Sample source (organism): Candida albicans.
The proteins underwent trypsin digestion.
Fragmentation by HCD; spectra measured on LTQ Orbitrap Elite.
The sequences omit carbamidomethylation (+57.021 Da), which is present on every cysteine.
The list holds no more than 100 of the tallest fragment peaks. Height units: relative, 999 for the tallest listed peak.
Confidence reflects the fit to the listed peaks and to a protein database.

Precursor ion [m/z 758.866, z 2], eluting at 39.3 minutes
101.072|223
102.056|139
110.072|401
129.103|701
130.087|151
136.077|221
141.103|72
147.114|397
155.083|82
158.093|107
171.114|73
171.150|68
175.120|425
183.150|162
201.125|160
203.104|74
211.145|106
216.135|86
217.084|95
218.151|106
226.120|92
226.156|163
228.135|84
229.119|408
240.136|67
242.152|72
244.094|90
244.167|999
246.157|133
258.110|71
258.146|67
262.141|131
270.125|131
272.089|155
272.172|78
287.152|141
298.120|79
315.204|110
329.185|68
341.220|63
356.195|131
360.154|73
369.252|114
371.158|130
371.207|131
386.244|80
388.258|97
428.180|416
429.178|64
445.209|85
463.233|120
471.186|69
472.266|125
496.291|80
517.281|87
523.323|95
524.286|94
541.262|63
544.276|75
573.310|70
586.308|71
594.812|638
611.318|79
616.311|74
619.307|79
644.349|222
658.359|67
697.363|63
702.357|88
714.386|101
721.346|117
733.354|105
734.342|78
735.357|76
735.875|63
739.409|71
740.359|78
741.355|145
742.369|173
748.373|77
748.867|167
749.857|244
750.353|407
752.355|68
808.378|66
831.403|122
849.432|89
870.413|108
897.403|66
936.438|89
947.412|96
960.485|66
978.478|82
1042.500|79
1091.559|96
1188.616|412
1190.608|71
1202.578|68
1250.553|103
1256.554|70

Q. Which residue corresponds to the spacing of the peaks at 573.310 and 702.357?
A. For a gap of 129.047, the match is glutamate (E), with residue mass 129.043.

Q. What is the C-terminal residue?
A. Lysine, K.

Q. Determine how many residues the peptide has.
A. Residue count: 12.

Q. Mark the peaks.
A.
ion	m/z
a(1)	101.072
imm. E	102.056
y(1)-H2O	129.103
y(1)-NH3	130.087
y(1)	147.114
y(2)-H2O	226.156
y(2)	244.167
a(2)	287.152
b(2)-NH3	298.120
y(4)	472.266
y(5)	573.310
y(6)	702.357
parent-H2O 2+	749.857
parent-NH3 2+	750.353
y(7)	831.403
y(10)	1202.578

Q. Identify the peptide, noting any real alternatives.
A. QWENKEETPMPK
Confidence: 99%
Lower-ranked matches: none

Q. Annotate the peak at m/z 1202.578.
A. mz=1202.578; ion=y(10); description=the last 10 residues (ENKEETPMPK), charge 1+

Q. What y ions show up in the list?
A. y1, y2, y4, y5, y6, y7 and y10.

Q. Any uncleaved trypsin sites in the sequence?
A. The enzyme failed to cut after K5, giving a count of 1.